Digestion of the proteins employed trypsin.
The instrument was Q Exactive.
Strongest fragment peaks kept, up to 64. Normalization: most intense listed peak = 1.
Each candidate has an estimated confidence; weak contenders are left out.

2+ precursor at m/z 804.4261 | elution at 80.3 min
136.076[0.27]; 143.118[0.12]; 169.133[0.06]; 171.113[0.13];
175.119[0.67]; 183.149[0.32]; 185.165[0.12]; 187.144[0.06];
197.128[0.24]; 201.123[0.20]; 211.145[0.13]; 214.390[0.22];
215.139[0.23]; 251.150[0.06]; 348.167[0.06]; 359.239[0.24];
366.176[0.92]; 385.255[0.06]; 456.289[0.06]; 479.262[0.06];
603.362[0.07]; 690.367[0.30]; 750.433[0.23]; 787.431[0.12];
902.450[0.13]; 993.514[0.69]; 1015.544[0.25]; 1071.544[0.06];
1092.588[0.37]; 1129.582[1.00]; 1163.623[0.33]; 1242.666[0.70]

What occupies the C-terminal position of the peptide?
It is arginine (R).

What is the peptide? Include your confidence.
DIHLNLDDVVDIAR 99%

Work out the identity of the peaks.
1129.582: y10 | 366.176: b3 | 1242.666: y11 | 175.119: y1 | 690.367: y12^2 | 1015.544: y9 | 359.239: y3 | 201.123: a2 | 902.450: y8 | 787.431: y7 | 348.167: b3-H2O | 251.150: internal IH | 479.262: b4

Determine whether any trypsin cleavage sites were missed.
No, none.

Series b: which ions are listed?
b3 and b4.

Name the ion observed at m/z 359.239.
For m/z 359.239, the assignment is y3: the last 3 residues (IAR), charge 1+.